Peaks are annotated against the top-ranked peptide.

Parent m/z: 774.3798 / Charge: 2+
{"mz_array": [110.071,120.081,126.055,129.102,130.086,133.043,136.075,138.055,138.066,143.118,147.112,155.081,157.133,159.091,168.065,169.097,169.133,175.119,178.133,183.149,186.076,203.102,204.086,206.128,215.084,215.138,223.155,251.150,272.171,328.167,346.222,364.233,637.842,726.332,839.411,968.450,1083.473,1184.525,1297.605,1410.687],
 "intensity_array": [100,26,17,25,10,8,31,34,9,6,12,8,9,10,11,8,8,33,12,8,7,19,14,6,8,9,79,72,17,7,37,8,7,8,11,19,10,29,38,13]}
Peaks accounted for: 175.119 = y1, 726.332 = y6, 839.411 = y7, 968.450 = y8, 1083.473 = y9, 1184.525 = y10, 1297.605 = y11, 1410.687 = y12, 251.150 = b2, 364.233 = b3, 346.222 = b3-H2O, 223.155 = a2, 215.138 = int. IT, 110.071 = immonium H, 136.075 = immonium Y
Interpretation: HLITDELGYVCER
Conf.: 99%
Formula: C67H106N18O22S; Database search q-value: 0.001; Protein's organism: Homo sapiens; Precursor neutral mass: 1546.745 Da

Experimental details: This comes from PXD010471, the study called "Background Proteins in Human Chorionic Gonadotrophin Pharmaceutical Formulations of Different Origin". The sample is from Homo sapiens. The protease used was trypsin. Fragmentation: HCD; instrument: Q Exactive.